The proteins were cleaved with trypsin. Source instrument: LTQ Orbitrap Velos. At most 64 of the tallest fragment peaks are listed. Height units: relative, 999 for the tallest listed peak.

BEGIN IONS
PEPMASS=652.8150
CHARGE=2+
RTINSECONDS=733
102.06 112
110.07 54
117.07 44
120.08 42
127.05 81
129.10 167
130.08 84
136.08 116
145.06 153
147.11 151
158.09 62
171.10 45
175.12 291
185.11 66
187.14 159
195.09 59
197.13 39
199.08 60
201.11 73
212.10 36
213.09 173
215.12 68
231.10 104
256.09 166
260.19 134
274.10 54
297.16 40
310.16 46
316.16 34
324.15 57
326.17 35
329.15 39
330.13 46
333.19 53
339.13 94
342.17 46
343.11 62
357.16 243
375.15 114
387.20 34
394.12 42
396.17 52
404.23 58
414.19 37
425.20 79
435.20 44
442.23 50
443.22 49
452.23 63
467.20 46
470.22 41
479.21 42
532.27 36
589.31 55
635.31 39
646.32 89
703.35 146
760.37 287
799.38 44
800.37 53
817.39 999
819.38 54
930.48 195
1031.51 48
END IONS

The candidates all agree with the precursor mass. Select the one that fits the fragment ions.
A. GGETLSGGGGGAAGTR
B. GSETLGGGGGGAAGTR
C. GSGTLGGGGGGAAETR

B, which is GSETLGGGGGGAAGTR. Number of matched b and y ions: 7 for A, 13 for B and 2 for C.

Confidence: near certain, 99%
Interpreted peaks:
y1	175.12
y3	333.19
y4	404.23
y7	589.31
y8	646.32
y9	703.35
y10	760.37
y11	817.39
y12	930.48
y13	1031.51
b2	145.06
b3	274.10
b4	375.15
y1-17	158.09
y3-17	316.16
y4-17	387.20
y11-18	799.38
y11-17	800.37
b2-18	127.05
b3-18	256.09
b5-18	470.22
a2	117.07
Imm-E	102.06